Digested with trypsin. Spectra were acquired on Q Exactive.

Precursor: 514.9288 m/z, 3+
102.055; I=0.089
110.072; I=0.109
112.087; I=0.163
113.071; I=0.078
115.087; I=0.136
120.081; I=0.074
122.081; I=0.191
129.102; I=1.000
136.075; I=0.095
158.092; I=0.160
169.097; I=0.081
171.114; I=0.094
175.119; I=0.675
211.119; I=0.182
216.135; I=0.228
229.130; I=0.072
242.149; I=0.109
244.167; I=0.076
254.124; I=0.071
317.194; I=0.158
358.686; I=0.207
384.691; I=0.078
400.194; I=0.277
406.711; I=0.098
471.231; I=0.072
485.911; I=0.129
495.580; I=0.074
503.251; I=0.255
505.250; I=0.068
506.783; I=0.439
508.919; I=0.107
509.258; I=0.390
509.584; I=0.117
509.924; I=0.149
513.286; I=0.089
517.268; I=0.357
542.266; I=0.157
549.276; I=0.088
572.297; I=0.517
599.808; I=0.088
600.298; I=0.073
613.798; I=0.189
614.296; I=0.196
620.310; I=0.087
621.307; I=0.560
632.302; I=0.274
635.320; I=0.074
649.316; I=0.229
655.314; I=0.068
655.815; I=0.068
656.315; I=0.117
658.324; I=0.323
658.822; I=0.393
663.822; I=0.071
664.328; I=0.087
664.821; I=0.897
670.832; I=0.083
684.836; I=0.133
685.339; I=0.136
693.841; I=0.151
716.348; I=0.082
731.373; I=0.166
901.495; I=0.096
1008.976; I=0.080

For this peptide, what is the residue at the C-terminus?
The residue is arginine (R).

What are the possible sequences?
ARGDAANRVDAEAAR
Match confidence: very high, 99%

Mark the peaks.
102.055 is imm. E, 112.087 is imm. R-NH3, 158.092 is y(1)-NH3, 175.119 is y(1), 211.119 is b(2)-NH3, 229.130 is y(2)-NH3, 317.194 is y(3), 400.194 is b(4), 406.711 is b(8)(2+), 471.231 is b(5), 505.250 is b(10)-NH3(2+), 509.258 is precursor-NH3(3+), 517.268 is y(5), 542.266 is b(6), 549.276 is b(11)(2+), 572.297 is y(11)(2+), 613.798 is b(12)(2+), 614.296 is y(6)-H2O, 632.302 is y(6), 649.316 is b(13)(2+), 656.315 is b(7), 658.324 is y(13)(2+), 658.822 is y(13)(2+) iso1, 684.836 is b(14)(2+), 685.339 is b(14)(2+) iso1, 731.373 is y(7)

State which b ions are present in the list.
b4, b5, b6, b7, b8, b11, b12, b13 and b14.

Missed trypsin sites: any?
2 skipped, after R2 and R8.

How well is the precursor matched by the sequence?
Theoretical m/z 514.9292; mass error -0.8 ppm.

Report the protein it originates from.
Putative pre-16S rRNA nuclease (BTH_I1463, Q2SYJ0, Burkholderia thailandensis), residues 115 to 129.